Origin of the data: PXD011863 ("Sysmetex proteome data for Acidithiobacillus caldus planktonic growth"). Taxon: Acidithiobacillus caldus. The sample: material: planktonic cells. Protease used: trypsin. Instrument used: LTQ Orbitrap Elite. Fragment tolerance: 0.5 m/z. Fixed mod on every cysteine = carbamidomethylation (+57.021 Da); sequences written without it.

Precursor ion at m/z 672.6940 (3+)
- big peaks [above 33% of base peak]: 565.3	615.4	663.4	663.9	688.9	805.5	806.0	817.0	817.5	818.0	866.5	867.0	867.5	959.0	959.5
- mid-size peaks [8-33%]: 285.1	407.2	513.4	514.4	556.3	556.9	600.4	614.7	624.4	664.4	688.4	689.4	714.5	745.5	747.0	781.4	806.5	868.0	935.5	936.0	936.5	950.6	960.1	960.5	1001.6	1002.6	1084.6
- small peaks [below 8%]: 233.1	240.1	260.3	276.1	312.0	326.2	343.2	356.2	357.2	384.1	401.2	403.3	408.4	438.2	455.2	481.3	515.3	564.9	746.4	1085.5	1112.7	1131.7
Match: VGQVAADIRGYRPPEPYK
Certainty: 99%
Modified residues: none
Chemical formula: C91H142N26O26
Monoisotopic mass: 2015.0589 Da
Matched intensity: 31%
Backbone bonds with an ion: 7 of 17
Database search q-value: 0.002
From protein: Large ribosomal subunit protein uL6 (rplF, A0A1E7YQT8)
Location: 138-155
Organism: Acidithiobacillus caldus
Measured neutral mass: 2015.060 Da
Order taken from the database: G2-Q3, A6-D7, I8-E15, P16-Y17
Ions assigned: 285.1 [b3] | 356.2 [a4] | 384.1 [b4] | 407.2 [y3] | 408.4 [y3+i] | 438.2 [b5-17] | 455.2 [b5] | 556.9 [b11-18(2+)] | 624.4 [b7-17 or b17(3+)] | 688.4 [y11(2+)] | 781.4 [y13(2+)] | 805.5 [b15(2+)] | 817.0 [y14(2+)] | 866.5 [y15(2+)] | 935.5 [b17(2+)] | 959.0 [y17(2+)] | 1112.7 [b11-18]